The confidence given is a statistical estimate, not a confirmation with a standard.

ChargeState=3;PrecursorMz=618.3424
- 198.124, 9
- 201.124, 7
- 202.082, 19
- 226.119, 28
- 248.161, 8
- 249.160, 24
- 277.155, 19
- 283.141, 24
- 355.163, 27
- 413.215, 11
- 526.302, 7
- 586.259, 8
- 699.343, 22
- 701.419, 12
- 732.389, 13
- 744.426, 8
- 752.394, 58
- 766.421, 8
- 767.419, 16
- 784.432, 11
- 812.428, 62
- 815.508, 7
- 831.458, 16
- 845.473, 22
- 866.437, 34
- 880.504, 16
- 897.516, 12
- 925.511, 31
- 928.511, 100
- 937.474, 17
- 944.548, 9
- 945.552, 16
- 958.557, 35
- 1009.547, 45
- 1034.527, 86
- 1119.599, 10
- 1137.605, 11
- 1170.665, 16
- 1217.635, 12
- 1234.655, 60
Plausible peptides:
#1 GRENELLLPSELNQLK - fairly confident
Mods: none
Chemical formula: C80H137N23O27
Theoretical neutral mass: 1852.0054 Da
Precursor error: -0.0 ppm
Matched intensity: 28%
Backbone bonds with an ion: 6 of 15
Protein match: DNA-directed RNA polymerase III subunit RPC3 (RPC82, P32349)
Protein positions: 613-628
Protein's organism: Saccharomyces cerevisiae
Precursor neutral mass: 1852.005 Da
Identified fragments:
m/z 586.259: b_5
m/z 699.343: b_6
m/z 744.426: y_6
m/z 784.432: a_7
m/z 812.428: b_7
m/z 831.458: y_7
m/z 897.516: a_8
m/z 925.511: b_8
m/z 928.511: y_8

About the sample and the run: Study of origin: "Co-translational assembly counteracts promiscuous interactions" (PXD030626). The sample was prepared from Saccharomyces cerevisiae. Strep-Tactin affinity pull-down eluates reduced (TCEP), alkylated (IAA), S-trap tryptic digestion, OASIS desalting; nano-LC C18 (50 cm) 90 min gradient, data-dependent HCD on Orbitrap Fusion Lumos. Experimental condition: material: affinity pull-down eluate. Enzyme: trypsin. Instrument | Orbitrap Fusion Lumos. Processing: isotope clusters collapsed and converted to charge 1; other peaks left as measured.